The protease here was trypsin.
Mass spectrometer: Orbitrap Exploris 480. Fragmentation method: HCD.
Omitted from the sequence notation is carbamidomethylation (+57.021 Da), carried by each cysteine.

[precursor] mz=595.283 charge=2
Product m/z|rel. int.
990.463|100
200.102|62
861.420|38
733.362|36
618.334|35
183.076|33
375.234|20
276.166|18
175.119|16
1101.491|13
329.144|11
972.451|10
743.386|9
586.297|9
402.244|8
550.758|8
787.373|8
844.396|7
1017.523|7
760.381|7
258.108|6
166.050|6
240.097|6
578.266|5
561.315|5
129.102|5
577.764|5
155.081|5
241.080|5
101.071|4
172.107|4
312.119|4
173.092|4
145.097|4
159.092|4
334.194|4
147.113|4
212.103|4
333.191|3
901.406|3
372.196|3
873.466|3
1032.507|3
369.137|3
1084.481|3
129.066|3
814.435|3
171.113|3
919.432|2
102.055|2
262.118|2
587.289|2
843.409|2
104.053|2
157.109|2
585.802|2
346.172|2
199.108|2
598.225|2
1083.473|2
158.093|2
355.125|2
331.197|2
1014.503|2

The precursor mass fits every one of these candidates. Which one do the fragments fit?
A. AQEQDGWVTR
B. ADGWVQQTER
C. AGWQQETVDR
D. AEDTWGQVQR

A, peptide AQEQDGWVTR. How many b and y ions match? 10 for A, 2 for B, 2 for C and 2 for D.

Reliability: confident, 99%
Explained peaks: 175.12 is y1+ | 276.17 is y2+ | 375.23 is y3+ | 561.32 is y4+ | 618.33 is y5+ | 733.36 is y6+ | 861.42 is y7+ | 990.46 is y8+ | 200.10 is b2+ | 329.14 is b3+ | 157.11 is y1-H2O+ | 158.09 is y1-NH3+ | 843.41 is y7-H2O+ | 844.40 is y7-NH3+ | 972.45 is y8-H2O+ | 1101.49 is y9-NH3+ | 550.76 is y9-H2O++ | 183.08 is b2-NH3+ | 312.12 is b3-NH3+ | 172.11 is a2+ | 240.10 is internal QE-H2O | 258.11 is internal QE | 101.07 is Q immonium | 102.06 is E immonium | 159.09 is W immonium